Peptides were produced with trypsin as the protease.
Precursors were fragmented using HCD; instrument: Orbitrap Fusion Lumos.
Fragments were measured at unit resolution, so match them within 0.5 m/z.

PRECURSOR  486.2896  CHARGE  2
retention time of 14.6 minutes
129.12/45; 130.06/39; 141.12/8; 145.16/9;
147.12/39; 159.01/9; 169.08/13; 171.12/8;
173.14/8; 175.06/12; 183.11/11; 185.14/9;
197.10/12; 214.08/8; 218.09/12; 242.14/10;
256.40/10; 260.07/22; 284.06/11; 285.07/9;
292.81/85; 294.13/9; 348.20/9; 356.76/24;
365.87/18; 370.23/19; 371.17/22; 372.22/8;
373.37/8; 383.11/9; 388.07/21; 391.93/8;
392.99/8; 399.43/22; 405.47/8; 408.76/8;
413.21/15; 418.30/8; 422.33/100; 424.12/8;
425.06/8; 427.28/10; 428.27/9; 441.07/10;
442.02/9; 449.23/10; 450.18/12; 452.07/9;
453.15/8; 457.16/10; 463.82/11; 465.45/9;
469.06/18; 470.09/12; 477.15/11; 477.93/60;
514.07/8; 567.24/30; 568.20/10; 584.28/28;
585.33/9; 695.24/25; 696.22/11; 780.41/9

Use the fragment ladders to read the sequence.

The precursor at m/z 486.2896 with charge 2+ has a neutral mass of 970.565 Da.

In the y series, reading runs from the C-terminus and begins at water plus a proton (19.018):
y1 147.12: +128.10 = K/Q
y2 260.07: +112.95 = L/I
y3 388.07: +128.00 = K/Q
Gap between the last y ion and the whole peptide (MH+): 583.50 = a gap, left open

In the b series, reading runs from the N-terminus and begins at a proton (1.007):
b1 214.08: +213.07 = R with the terminal +57.02
b2 370.23: +156.15 = R
b3 469.06: +98.83 = V
b4 584.28: +115.22 = D
Delta mass, final b ion to full peptide (MH+ minus water): 369.28 = a gap, left open

Answer: the peptide is [+57.0215]-RRVDQLK, with calculated mass 970.567 Da. Note that the steps do not separate L from I or K from Q.

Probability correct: 90%
Assignments: y1-18 (129.12), y1 (147.12), b1 (214.08), y2-18 (242.14), y2 (260.07), b4^2 or y5-18^2 (292.81), b2 (370.23), y3 (388.07), b3-17 (452.07), b3 (469.06), parent-18^2 (477.15), b4-17 (567.24), b4-17 iso1 (568.20), b4 (584.28), b4 iso1 (585.33), b5-17 (695.24), b5-17 iso1 (696.22)